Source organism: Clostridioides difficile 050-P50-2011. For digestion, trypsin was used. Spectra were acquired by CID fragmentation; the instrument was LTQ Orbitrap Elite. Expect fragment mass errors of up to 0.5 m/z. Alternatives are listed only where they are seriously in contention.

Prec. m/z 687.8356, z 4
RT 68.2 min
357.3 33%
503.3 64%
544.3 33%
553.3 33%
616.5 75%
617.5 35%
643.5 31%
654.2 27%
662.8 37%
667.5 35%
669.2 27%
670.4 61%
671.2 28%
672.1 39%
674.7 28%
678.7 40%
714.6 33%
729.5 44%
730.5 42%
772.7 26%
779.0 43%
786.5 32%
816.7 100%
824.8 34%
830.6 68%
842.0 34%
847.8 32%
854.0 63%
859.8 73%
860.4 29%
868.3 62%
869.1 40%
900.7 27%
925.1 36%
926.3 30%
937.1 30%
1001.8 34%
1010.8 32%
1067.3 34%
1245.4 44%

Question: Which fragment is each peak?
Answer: y4+ = 503.3; y5+ +L = 616.5; y6+ +L = 729.5; y15++ = 868.3; y16++ +L = 925.1; y20+++ = 779.0; y21+++ +I = 816.7; b5+ = 544.3; b8+ +DLQ = 900.7; b13++ = 714.6; b17++ = 937.1; b18++ +M(+15.99) = 1010.8; b19++ +L = 1067.3; b22++ +LNE = 1245.4; b7+ or y20-H2O+++ = 772.7; y5+ 13C = 617.5

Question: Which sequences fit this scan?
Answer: ATEIEDLQLGKDNSENDM(+15.99)LLNEIK
Probability: 99%
Alternative assignments: none found

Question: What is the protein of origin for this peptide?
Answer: SPOR domain-containing protein (KRM00_003482, A0AAN6A7H7), residues 215 to 238; the same sequence is also encoded elsewhere (other genes: 7).

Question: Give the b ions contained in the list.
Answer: b5, b8, b13, b17, b18, b19 and b22.

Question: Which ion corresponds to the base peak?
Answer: At m/z 816.7: y21+++, corresponding to the last 21 residues (IEDLQLGKDNSENDMLLNEIK), charge 3+.